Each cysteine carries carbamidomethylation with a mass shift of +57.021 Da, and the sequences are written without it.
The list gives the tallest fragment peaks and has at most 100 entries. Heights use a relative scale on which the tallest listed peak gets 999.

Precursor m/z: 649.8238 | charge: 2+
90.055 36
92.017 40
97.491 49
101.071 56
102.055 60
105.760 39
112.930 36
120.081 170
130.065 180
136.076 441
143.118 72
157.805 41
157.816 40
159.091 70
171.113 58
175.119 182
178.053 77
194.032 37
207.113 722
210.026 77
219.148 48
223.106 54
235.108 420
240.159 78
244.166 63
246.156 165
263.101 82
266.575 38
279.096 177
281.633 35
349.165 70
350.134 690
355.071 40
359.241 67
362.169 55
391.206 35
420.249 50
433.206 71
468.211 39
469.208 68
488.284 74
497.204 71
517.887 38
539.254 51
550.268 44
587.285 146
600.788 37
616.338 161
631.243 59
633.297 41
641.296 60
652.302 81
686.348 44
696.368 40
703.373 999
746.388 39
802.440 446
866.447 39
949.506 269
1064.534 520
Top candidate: AYDFVSQELRA - 99%
Chemical formula: C58H87N15O19 | Monoisotopic mass: 1297.6303 Da | Precursor error: +2.1 ppm | Explained intensity: 72% | Bond coverage: 9 of 10 | Neutral mass: 1297.633 Da
Matched peaks: 90.06 = y1, 101.07 = Imm-Q, 102.06 = Imm-E, 120.08 = Imm-F, 136.08 = Imm-Y, 207.11 = a2, 235.11 = b2, 246.16 = y2, 263.10 = int DF, 279.10 = int YD, 350.13 = b3, 359.24 = y3, 362.17 = int DFV, 469.21 = a4, 488.28 = y4, 497.20 = b4, 616.34 = y5, 686.35 = y6-NH3, 703.37 = y6, 802.44 = y7, 949.51 = y8, 1064.53 = y9

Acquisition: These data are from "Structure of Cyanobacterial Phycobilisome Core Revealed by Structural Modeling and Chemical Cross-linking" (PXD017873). The sample was prepared from Synechocystis sp. PCC 6803 substr. GT-S. Sample conditions: treatment: BS3 chemical cross-linking. Proteolysis: trypsin. The mass spectrometer used for acquisition was Q Exactive HF.